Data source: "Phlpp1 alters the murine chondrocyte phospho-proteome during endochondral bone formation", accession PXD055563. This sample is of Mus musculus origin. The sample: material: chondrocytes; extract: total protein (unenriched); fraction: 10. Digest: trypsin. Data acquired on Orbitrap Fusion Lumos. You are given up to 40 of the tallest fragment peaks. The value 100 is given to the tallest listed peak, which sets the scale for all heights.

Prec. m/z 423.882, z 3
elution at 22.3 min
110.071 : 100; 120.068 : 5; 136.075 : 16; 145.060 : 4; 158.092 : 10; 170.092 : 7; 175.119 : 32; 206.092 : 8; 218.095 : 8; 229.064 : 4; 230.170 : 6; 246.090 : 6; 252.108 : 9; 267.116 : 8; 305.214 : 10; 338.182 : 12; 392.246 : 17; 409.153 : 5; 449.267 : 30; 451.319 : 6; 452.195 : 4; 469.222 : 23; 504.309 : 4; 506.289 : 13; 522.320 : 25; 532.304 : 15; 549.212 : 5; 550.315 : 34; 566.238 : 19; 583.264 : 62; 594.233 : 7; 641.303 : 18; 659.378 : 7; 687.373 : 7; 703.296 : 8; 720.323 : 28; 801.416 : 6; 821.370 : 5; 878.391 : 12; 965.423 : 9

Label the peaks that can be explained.
175.119,y1
338.182,y2
469.222,y3
583.264,y4
720.323,y5
821.370,y6
878.391,y7
392.246,b1
449.267,b2
550.315,b3
687.373,b4
801.416,b5
158.092,y1-NH3
452.195,y3-NH3
566.238,y4-NH3
703.296,y5-NH3
532.304,b3-H2O
522.320,a3
659.378,a4
218.095,int NM-CO
246.090,int NM
252.108,int HN
409.153,int NMY
110.071,Imm-H
136.075,Imm-Y
305.214,intact tag

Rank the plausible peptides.
(tmtpro)-SGTHNMYR
Conf.: high
Also possible: -

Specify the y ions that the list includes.
y1, y2, y3, y4, y5, y6 and y7.

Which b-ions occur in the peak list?
b1, b2, b3, b4 and b5.

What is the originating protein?
Large ribosomal subunit protein eL20 (Rpl18a, P62717), residues 88 to 95.